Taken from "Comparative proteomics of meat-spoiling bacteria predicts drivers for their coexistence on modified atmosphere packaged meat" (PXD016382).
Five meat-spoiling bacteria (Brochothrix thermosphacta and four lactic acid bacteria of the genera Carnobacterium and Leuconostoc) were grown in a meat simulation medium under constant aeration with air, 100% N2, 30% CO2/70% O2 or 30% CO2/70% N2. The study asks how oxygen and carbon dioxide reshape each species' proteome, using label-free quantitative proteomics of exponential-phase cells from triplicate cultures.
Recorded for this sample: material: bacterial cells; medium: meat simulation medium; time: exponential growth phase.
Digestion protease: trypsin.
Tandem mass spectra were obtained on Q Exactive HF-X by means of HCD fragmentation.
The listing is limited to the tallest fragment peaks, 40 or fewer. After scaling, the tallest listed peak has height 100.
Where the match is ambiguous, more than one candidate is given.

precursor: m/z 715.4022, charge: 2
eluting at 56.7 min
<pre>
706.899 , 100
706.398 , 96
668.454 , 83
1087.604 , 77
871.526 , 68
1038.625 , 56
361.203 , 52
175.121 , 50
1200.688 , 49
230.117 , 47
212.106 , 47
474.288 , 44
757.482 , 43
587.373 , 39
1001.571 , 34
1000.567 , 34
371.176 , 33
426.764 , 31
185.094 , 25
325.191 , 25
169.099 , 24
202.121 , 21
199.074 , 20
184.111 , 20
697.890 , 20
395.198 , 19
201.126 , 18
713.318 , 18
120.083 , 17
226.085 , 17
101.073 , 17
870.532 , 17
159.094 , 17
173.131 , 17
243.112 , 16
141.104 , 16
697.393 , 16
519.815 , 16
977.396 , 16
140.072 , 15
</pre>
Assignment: QTLSENGLLLWR (confidence 0.99)
Precursor mass error: +12.1 ppm
Matched intensity: 66%
Cleavages seen: 9 of 11
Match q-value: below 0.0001
Residues the ladder does not order: Q1-T2, G7-L8
Annotated peaks:
a1	101.073
imm(W)	159.094
int LS-CO	173.131
y1	175.121
int LS	201.126
a2	202.121
b2-H2O	212.106
b2	230.117
b3-H2O	325.191
y2	361.203
y3	474.288
y4	587.373
precursor-H2O++	706.398
precursor-H2O++ M+1	706.899
b7-NH3	713.318
y6	757.482
y7	871.526
y8	1000.567
y8 M+1	1001.571
y9	1087.604
y10	1200.688